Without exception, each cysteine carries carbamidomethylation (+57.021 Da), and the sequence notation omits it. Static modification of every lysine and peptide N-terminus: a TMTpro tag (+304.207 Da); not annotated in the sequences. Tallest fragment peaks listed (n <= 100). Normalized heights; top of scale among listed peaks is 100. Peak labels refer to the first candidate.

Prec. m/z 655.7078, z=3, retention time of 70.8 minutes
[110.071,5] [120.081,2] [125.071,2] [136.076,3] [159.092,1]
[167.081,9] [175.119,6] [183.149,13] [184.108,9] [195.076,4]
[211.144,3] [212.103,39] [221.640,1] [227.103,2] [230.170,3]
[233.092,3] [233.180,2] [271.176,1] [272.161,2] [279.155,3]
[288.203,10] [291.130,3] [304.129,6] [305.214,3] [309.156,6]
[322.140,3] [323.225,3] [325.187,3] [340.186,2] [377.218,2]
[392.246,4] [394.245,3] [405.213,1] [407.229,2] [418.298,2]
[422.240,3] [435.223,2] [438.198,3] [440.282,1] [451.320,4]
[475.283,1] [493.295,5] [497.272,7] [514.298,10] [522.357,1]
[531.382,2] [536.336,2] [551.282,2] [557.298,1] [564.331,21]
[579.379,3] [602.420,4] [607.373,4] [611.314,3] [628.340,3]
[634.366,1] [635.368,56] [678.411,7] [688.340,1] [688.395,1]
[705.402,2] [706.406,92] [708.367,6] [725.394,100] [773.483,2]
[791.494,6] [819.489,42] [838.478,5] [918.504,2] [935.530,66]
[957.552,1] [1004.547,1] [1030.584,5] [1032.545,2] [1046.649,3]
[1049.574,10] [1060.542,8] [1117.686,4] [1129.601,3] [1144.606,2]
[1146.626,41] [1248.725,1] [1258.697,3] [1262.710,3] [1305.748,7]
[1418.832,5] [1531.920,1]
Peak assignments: 175.12 -> y1+ | 183.15 -> int LP-CO | 184.11 -> int PN-CO | 211.14 -> int LP | 212.10 -> int PN | 227.10 -> int PE | 271.18 -> y2-NH3+ | 288.20 -> y2+ | 305.21 -> cleaved tag | 309.16 -> int PNP | 325.19 -> int LPN | 340.19 -> int PEI | 392.25 -> b1+ | 422.24 -> int LPNP | 438.20 -> int PNPE | 475.28 -> b2-H2O+ | 493.30 -> b2+ | 497.27 -> y4-NH3+ | 514.30 -> y4+ | 536.34 -> a3+ | 551.28 -> int PNPEI | 564.33 -> b3+ | 607.37 -> a4+ | 611.31 -> y5-NH3+ | 628.34 -> y5+ | 635.37 -> b4+ | 678.41 -> a5+ | 688.40 -> b5-H2O+ | 706.41 -> b5+ | 708.37 -> y6-NH3+ | 725.39 -> y6+ | 791.49 -> a6+ | 819.49 -> b6+ | 838.48 -> y7+ | 918.50 -> y8-NH3+ | 935.53 -> y8+ | 1030.58 -> b8+ | 1032.55 -> y9-NH3+ | 1049.57 -> y9+ | 1129.60 -> y10-NH3+ | 1146.63 -> y10+
Top hit: STAAALPNPIPNPEIR
P(correct): 99%
Chemical formula: C81[13C]7H146N22[15N]2O26; Theoretical neutral mass: 1964.1016 Da; Error: +0.0 ppm; Intensity explained: 83%; Bond coverage: 14 of 15; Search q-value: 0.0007; Species: Rattus norvegicus; Observed mass: 1964.102 Da; Order not fixed by the main ion series: P13-E14

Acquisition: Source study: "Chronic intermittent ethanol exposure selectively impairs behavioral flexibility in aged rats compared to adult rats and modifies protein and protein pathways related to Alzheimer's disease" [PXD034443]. Taxonomy: Rattus norvegicus. Experimental condition: material: hippocampus; time: aged (70 weeks old at start); tmt mix: ethanol gavage and water gavage rats; fraction: 2. Protease: trypsin. Which instrument? Q Exactive HF.